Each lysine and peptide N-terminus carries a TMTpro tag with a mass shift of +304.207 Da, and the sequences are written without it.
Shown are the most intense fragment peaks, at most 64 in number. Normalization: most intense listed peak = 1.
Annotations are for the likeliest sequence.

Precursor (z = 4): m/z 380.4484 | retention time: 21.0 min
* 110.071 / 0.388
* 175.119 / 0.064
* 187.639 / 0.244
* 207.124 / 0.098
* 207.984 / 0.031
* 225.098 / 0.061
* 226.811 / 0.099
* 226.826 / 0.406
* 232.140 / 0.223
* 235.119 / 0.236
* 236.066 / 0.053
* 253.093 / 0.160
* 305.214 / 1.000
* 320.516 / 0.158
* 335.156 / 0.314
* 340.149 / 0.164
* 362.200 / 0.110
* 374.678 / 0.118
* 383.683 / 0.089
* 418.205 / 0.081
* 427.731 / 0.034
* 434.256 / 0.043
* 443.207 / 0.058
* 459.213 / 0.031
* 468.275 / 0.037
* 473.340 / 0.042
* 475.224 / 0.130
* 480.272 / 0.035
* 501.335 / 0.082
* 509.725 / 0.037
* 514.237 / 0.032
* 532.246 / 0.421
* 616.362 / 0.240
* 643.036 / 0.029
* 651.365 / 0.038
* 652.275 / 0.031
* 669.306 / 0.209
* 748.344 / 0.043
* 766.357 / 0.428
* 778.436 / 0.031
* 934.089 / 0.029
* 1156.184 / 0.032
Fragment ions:
- y1, 175.119
- y2, 232.140
- y4, 418.205
- y5, 475.224
- y6, 532.246
- y7, 669.306
- y7^2+, 335.156
- y8, 766.357
- y8^2+, 383.683
- y10^2+, 509.725
- y10^3+, 340.149
- b2, 501.335
- b3, 616.362
- y6-H2O, 514.237
- y7-NH3, 652.275
- y8-H2O, 748.344
- y8-H2O^2+, 374.678
- y9-H2O^2+, 443.207
- a2, 473.340
- int(HP-CO), 207.124
- int(DH-CO), 225.098
- int(HP), 235.119
- int(DH), 253.093
- imm. H, 110.071
- intact tag, 305.214
Best hit: PVDHPHGGGEGR
Confidence: 0.99
Also possible: none
Error: -1.0 ppm
Share of listed intensity explained: 77%
Measured neutral mass: 1517.764 Da

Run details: Digestion: trypsin. Measurements were performed with Orbitrap Fusion Lumos as the instrument.